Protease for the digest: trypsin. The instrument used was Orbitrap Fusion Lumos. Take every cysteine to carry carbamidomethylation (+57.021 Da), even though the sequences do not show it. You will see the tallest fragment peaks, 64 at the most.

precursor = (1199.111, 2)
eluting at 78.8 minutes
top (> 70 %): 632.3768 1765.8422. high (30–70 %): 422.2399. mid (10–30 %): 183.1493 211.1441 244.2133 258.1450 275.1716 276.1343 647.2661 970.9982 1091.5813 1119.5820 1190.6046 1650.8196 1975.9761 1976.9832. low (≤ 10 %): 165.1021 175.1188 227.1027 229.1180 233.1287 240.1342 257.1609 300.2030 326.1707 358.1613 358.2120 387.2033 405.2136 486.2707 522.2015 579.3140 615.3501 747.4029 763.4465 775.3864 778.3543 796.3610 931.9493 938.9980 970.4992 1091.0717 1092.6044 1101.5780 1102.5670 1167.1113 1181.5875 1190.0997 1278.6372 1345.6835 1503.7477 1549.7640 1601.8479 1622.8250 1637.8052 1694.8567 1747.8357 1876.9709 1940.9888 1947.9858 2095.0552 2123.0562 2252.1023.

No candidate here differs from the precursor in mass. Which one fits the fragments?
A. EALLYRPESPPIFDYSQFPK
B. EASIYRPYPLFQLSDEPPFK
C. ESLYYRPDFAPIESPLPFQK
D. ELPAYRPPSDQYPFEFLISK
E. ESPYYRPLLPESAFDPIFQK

E, peptide ESPYYRPLLPESAFDPIFQK. Counting the matched b and y ions gives 0 for A, 1 for B, 7 for C, 0 for D and 17 for E.

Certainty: secure, 99%
Identified fragments: internal-PL-CO = 183.1493, internal-PL = 211.1441, internal-PE = 227.1027, y2-H2O = 257.1609, y2-NH3 = 258.1450, y2 = 275.1716, internal-FQ = 276.1343, internal-DPI = 326.1707, internal-PIF = 358.2120, y3-NH3 = 405.2136, y3 = 422.2399, internal-PIFQ = 486.2707, y5-NH3 = 615.3501, y5 = 632.3768, internal-PESAFD = 647.2661, y6 = 747.4029, b6-H2O = 778.3543, b6 = 796.3610, b16(2+) = 931.9493, y18(2+) = 1091.0717, a9 = 1091.5813, b9-H2O = 1101.5780, b9 = 1119.5820, y10 = 1181.5875, p-H2O(2+) = 1190.0997, p-NH3(2+) = 1190.6046, y11 = 1278.6372, b11 = 1345.6835, b13 = 1503.7477, y14 = 1601.8479, a14 = 1622.8250, b14 = 1650.8196, b15-H2O = 1747.8357, b15 = 1765.8422, a17 = 1947.9858, b17 = 1975.9761, b17 13C = 1976.9832, a18 = 2095.0552, b18 = 2123.0562